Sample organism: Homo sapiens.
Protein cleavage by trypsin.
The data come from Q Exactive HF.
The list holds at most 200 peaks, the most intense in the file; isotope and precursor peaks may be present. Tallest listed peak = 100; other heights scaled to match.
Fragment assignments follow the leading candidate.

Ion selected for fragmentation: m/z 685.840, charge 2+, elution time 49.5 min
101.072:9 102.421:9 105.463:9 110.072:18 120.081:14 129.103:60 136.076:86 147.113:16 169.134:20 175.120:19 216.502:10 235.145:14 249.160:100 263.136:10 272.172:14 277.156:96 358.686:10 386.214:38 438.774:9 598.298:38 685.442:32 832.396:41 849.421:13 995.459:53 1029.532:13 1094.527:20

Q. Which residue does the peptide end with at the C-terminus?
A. R (arginine).

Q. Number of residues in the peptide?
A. Peptide length = 11 residues.

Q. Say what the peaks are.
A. 120.081 (Imm-F), 136.076 (Imm-Y), 175.120 (y1), 249.160 (a2), 272.172 (y2), 277.156 (b2), 386.214 (y3), 598.298 (y5), 832.396 (y7), 995.459 (y8), 1094.527 (y9)

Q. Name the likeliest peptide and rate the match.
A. IYVYSFPDNPR (0.99)

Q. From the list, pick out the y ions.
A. y1, y2, y3, y5, y7, y8 and y9.

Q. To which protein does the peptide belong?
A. WD repeat domain phosphoinositide-interacting protein 4 (WDR45, Q9Y484), residues 123 to 133.